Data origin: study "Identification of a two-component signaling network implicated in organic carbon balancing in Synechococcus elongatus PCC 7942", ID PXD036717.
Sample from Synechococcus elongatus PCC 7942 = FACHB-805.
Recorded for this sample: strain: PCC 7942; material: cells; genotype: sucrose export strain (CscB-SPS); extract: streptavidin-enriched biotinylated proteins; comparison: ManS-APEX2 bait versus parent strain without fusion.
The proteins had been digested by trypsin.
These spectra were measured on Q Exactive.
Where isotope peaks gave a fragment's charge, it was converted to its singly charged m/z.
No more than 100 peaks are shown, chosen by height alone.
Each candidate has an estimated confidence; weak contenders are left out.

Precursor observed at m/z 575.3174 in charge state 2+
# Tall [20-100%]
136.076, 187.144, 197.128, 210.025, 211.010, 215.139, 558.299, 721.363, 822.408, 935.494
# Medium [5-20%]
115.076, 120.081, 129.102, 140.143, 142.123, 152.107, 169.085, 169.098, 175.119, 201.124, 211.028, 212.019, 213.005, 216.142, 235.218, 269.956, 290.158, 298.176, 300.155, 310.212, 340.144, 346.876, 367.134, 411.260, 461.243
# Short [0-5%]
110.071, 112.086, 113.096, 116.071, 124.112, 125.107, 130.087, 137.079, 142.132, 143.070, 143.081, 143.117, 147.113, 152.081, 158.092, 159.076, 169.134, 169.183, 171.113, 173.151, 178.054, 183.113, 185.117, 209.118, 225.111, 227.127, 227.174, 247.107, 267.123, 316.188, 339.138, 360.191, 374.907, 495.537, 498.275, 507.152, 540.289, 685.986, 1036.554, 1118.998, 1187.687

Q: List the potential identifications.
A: LTLTYPASAGR (confident, 99%)

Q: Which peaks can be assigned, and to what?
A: 112.086: Imm-R-NH3, 136.076: Imm-Y, 137.079: Imm-Y isotope, 158.092: y1-NH3, 159.076: internal AS, 169.098: internal PA, 175.119: y1, 187.144: a2, 197.128: b2-H2O, 215.139: b2, 216.142: b2 isotope, 298.176: internal TLT-H2O, 310.212: b3-H2O, 316.188: internal TLT, 411.260: b4-H2O, 461.243: y5, 540.289: y6-H2O, 558.299: y6, 721.363: y7, 822.408: y8, 935.494: y9

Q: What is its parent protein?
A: 1-Cys peroxiredoxin (Synpcc7942_2449, Q31KE0), residues 135 to 145 (not unique: other genes encoding it, 1).